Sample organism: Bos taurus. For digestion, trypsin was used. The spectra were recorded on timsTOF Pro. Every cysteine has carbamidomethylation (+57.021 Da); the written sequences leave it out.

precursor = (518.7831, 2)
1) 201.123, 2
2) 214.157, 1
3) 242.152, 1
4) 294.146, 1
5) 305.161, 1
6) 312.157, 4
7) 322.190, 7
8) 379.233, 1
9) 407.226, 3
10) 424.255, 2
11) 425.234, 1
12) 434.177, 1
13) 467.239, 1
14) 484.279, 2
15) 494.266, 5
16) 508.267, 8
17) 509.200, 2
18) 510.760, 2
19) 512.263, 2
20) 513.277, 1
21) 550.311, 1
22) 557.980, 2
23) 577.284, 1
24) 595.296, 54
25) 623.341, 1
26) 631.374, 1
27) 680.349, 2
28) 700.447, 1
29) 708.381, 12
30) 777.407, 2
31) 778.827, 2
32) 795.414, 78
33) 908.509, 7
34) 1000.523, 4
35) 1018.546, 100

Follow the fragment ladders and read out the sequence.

Precursor m/z 518.7831 at 2+ works out to 1035.552 Da neutral mass.

y ions in order from the C-terminus, measured from water plus a proton (19.018):
y2 322.190: +303.172 = possibly F + R (order not shown)
y3 508.267: +186.077 = W
y4 595.296: +87.029 = S
y5 708.381: +113.085 = L/I
y6 795.414: +87.033 = S
y7 908.509: +113.095 = L/I
Gap from the last y ion to MH+: 128.05 = Q

Result: QLSLSW<303.172>, incomplete where a mass is shown. Each L may be isoleucine.

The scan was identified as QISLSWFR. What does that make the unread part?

303.172 Da is FR, whose residues add up to 303.170.
The peptide's calculated mass is 1035.550 Da.

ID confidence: 0.99
Explained peaks:
322.190 y2
508.267 y3
595.296 y4
708.381 y5
795.414 y6
908.509 y7
242.152 b2
305.161 y2-NH3
577.284 y4-H2O
777.407 y6-H2O
312.157 b3-NH3
424.255 b4-H2O
425.234 b4-NH3
512.263 b5-NH3
214.157 a2
201.123 int. IS